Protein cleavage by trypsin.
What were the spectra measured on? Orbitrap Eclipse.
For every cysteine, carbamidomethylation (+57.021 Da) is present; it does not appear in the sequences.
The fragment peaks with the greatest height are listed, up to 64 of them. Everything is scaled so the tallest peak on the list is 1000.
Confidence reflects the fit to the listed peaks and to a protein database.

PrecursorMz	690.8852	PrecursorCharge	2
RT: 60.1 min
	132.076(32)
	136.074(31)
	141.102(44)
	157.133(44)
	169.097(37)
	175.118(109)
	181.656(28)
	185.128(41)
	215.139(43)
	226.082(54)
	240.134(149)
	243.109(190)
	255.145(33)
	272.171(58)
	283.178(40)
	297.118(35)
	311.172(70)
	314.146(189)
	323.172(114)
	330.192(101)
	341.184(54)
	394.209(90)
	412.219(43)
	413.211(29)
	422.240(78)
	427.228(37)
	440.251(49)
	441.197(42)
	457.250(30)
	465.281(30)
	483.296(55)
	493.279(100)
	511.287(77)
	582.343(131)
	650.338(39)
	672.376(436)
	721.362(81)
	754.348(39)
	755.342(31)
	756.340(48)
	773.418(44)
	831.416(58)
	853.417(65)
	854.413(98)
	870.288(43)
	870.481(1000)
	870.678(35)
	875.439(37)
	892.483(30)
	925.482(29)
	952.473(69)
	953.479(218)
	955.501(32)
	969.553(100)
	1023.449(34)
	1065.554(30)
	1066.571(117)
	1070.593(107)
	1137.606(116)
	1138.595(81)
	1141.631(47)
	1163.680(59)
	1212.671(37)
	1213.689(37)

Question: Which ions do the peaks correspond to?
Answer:
141.102  a2
169.097  b2
175.118  y1
240.134  b3
283.178  a4
311.172  b4
341.184  PAAT internal
394.209  b5-H2O
412.219  b5
427.228  y10-NH3^2+
440.251  PAATV internal
483.296  a6
493.279  b6-H2O
511.287  b6
773.418  y9
870.481  y10
892.483  b11
969.553  y11
1070.593  y12
1141.631  y13
1212.671  y14

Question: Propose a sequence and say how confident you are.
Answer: APAATVPAAAAAAATR - 99%

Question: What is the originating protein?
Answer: PPE family protein PPE4 (PPE4, P9WI43), residues 386 to 401.

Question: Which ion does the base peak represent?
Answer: m/z 870.481 represents y10, namely the last 10 residues (PAAAAAAATR), charge 1+.

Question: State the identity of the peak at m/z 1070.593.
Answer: That peak, m/z 1070.593, is y12: the last 12 residues (TVPAAAAAAATR), charge 1+.